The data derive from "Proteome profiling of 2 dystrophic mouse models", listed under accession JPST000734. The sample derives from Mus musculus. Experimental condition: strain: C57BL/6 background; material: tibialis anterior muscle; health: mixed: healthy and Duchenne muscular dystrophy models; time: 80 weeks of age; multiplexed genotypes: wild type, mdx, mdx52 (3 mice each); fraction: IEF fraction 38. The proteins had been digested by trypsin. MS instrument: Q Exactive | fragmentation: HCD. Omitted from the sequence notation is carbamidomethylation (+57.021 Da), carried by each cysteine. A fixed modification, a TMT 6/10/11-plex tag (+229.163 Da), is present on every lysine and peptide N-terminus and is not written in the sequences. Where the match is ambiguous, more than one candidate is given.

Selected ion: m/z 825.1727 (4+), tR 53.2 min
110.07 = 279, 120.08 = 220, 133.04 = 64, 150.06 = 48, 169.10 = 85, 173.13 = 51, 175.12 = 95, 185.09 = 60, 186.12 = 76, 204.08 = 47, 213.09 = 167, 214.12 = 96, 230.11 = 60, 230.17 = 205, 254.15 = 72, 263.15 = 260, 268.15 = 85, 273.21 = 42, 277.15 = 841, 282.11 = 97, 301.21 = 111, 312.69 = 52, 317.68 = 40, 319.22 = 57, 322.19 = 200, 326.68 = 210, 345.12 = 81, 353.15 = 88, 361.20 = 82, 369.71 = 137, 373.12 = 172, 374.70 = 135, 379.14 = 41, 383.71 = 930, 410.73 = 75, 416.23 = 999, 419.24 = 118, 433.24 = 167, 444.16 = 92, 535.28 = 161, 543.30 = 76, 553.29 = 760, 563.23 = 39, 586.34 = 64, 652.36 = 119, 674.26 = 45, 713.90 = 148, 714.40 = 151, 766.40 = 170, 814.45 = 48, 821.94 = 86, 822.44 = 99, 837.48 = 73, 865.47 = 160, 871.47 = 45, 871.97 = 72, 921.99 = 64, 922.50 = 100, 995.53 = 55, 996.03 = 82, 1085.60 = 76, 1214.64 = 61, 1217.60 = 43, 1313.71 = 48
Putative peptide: AN(deam)HVNVPDCAFTVTDLVEGGKYEFR
Posterior probability: 99%
Calculated mass: 3296.6542 Da; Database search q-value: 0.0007; Taxon: Mus musculus; Observed mass: 3296.662 Da
Fragment ions: b2 = 416.23 | b5++ = 383.71 | b3++ = 277.15 | b3 = 553.29 | imm. H = 110.07 | imm. F = 120.08 | b4++ = 326.68 | cleaved tag = 230.17 | y2 = 322.19 | internal-PDC = 373.12 | b5 = 766.40 | b6++ = 433.24 | internal-PD = 213.09 | b3-H2O = 535.28 | b6 = 865.47 | y10++ isotope = 714.40 | y10++ = 713.90 | b5-H2O++ = 374.70 | b4 = 652.36 | b1 = 301.21 | y14++ isotope = 922.50 | y12++ isotope = 822.44 | internal-VN = 214.12 | y1 = 175.12 | internal-PDCA = 444.16 | y12++ = 821.94 | b3-H2O++ = 268.15 | y15++ isotope = 996.03 | y7 = 1085.60 | internal-VN-CO = 186.12 | y7++ = 543.30 | a6 = 837.48 | y13++ isotope = 871.97 | imm. C(cam) = 133.04 | y14++ = 921.99 | y8 = 1214.64 | internal-PD-CO = 185.09 | y15++ = 995.53 | y9 = 1313.71 | y13++ = 871.47 | a1 = 273.21 | internal-CAF = 379.14 | b4-H2O++ = 317.68